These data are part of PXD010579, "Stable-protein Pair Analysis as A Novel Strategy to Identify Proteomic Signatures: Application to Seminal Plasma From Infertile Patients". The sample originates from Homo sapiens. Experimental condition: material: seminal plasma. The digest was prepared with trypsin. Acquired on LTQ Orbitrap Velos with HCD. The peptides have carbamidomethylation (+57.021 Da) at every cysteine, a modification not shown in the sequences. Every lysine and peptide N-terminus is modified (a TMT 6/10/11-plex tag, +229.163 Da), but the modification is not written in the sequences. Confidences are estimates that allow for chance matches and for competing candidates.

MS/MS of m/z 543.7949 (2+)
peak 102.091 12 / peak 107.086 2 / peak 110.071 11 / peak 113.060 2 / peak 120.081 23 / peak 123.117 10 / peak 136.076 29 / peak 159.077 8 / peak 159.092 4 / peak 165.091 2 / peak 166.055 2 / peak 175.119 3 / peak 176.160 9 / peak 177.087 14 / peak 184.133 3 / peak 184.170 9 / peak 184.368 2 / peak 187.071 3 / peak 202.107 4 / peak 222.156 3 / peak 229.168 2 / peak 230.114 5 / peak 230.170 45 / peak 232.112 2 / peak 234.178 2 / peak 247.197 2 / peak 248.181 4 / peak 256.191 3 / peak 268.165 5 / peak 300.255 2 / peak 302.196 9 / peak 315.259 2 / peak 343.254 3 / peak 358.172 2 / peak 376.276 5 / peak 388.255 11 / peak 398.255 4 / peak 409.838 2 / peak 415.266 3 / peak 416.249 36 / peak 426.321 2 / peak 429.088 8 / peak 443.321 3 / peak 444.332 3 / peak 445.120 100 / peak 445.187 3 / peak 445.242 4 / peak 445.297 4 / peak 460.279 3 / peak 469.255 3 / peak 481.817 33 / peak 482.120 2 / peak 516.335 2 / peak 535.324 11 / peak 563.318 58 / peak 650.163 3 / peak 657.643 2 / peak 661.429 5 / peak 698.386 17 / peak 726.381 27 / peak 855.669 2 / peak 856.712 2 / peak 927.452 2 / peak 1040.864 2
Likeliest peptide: WFYIASA (moderate, 70%)
Neutral mass: 1085.575 Da
Ion assignments:
120.081: imm F
136.076: imm Y
159.077: y2-H2O
159.092: imm W
177.087: y2
230.114: y3-H2O
230.170: cleaved tag
388.255: a1
416.249: b1
535.324: a2
563.318: b2
698.386: a3
726.381: b3